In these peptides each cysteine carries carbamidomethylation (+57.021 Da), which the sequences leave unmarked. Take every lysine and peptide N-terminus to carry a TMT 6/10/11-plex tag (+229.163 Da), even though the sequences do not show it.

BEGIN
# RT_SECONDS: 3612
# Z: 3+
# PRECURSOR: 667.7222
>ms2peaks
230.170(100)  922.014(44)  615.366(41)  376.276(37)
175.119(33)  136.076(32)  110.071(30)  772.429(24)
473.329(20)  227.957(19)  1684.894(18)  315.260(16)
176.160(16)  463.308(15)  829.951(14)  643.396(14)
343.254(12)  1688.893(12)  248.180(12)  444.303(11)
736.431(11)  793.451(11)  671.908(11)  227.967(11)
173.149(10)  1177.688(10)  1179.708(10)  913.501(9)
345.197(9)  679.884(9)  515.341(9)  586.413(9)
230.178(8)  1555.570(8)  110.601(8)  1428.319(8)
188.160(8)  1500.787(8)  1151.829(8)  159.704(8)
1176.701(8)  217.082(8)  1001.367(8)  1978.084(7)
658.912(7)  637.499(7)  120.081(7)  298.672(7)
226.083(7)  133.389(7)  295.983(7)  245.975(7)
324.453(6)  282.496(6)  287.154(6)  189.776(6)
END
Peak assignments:
mz,ion
175.119,y_1
772.429,y_6
679.884,y_9 2+
829.951,y_12 2+
343.254,b_1
444.303,b_2
515.341,b_3
643.396,b_4
615.366,b_7 2+
671.908,b_8 2+
736.431,b_9 2+
793.451,b_10 2+
315.260,a_1
230.170,tag ion
Peptide candidates:
1. LTAQKNDLENQLR | 99%
Molecular formula: C80[13C]8H151N23[15N]2O27; Theoretical neutral mass: 2000.1420 Da; Error: +1.4 ppm; Bond coverage: 9 of 12; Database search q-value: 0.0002; Measured neutral mass: 2000.145 Da; Stretches of unproven order: K5-D7, Q11-L12

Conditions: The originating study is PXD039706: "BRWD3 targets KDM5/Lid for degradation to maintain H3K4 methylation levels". Sample species: Drosophila melanogaster. Sample details: material: embryos; time: 18-24 h after egg laying; extract: anti-HA immunoprecipitation; mixed conditions: BRWD3-HA IP and Oregon-R control IP, 3 replicates each. Proteins were digested with trypsin. Mass spectrometer: Orbitrap Fusion. Fragmentation method: HCD.